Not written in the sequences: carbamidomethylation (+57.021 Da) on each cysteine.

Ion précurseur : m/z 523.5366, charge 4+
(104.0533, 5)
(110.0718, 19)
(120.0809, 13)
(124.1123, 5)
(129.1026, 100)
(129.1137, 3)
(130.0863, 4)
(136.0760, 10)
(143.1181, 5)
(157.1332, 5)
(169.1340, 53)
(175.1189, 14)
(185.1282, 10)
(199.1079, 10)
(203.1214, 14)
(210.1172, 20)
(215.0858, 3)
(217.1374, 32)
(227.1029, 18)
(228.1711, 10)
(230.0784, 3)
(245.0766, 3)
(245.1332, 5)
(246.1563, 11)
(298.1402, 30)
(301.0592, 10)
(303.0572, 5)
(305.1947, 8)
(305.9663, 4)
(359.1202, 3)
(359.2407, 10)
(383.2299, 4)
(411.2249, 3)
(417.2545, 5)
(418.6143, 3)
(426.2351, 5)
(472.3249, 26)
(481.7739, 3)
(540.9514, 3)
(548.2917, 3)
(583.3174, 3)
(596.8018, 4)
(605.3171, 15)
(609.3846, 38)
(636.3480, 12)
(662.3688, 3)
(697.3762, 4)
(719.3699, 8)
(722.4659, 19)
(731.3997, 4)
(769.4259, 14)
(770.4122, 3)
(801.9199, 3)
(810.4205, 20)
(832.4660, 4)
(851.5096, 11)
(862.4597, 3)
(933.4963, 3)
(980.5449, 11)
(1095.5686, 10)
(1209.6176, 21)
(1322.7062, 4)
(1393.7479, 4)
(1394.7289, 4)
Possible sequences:
1) IMVKPEAINDEEIHLLAR: 99%
Mods: none
Elemental formula: C92H155N25O28S
Matched intensity: 59%
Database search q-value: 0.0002
Taxon: Clostridioides difficile
Neutral mass: 2090.117 Da
Matched peaks: imm(M) 104.0533, imm(H) 110.0718, imm(R) 129.1137, internal AI-CO 157.1332, y1 175.1189, internal AI 185.1282, internal PE-CO 199.1079, a2 217.1374, internal PE 227.1029, internal VK 228.1711, internal ND 230.0784, internal DE 245.0766, b2 245.1332, y2 246.1563, internal PEA 298.1402, y5^2 305.1947, internal NDE 359.1202, y3 359.2407, internal PEAI 411.2249, y7-H2O^2 417.2545, internal KPEA 426.2351, y4 472.3249, y8-H2O^2 481.7739, y9^2 548.2917, y15^3 583.3174, y10-NH3^2 596.8018, y10^2 605.3171, y5 609.3846, y12^2 697.3762, y6 722.4659, b7 769.4259, y14-NH3^2 801.9199, b14^2 810.4205, y7 851.5096, y8 980.5449, y9 1095.5686, y10 1209.6176, y11 1322.7062, y12 1393.7479

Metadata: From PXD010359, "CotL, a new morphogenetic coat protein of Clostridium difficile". Material from Clostridioides difficile 630 was analysed. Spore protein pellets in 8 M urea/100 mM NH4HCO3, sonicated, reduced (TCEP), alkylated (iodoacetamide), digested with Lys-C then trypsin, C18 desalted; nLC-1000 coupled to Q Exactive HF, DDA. Experimental condition: strain: 630; material: spores; extract: total spore proteins, urea 8 M. The protease here was trypsin. MS instrument: Q Exactive HF | fragmentation: HCD.